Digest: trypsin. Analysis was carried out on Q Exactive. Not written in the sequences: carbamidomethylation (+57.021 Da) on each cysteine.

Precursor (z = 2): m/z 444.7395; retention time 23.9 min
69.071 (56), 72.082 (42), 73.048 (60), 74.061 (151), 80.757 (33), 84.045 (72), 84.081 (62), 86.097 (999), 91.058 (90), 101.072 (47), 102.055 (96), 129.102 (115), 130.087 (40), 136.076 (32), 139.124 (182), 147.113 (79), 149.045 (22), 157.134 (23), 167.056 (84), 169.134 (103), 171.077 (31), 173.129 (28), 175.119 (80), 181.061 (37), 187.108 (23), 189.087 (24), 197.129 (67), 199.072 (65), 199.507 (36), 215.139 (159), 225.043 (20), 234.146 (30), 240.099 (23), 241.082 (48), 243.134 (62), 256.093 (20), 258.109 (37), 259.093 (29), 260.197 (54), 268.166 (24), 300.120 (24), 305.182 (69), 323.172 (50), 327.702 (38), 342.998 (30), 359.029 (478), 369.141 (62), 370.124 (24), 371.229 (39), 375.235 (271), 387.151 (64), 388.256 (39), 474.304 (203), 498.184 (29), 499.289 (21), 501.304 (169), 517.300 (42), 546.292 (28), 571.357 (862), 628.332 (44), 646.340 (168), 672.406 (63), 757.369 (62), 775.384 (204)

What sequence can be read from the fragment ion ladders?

A neutral mass of 887.464 Da follows from the precursor at m/z 444.7395 with charge 2+.

Series: y; read from: C-terminus; start: water plus a proton (19.018):
y1 147.113: +128.095 = K
y2 260.197: +113.084 = L/I
y3 388.256: +128.059 = Q
y4 517.300: +129.044 = E
y5 646.340: +129.040 = E
y6 775.384: +129.044 = E
What remains between the final y ion and the whole peptide (MH+)? 113.09 = L/I

The spectrum is assigned to IEEEQLK, calculated mass 887.460 Da. These steps cannot tell L from I.

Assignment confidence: 0.99
Annotation: 84.05 = E-H2O immonium; 84.08 = K-NH3 immonium; 86.10 = L/I immonium; 101.07 = Q immonium; 102.06 = E immonium; 129.10 = y1-H2O+; 130.09 = y1-NH3+; 147.11 = y1+; 215.14 = a2+; 243.13 = b2+; 260.20 = y2+; 369.14 = internal EEQ-H2O; 371.23 = y3-NH3+; 387.15 = internal EEQ; 388.26 = y3+; 499.29 = y4-H2O+; 517.30 = y4+; 628.33 = y5-H2O+; 646.34 = y5+; 757.37 = y6-H2O+; 775.38 = y6+
Probably co-isolated: ESTPVTVR/2 at m/z 444.74, with 175.12 = y1+; 375.24 = y3+; 474.30 = y4+; 571.36 = y5+; 672.41 = y6+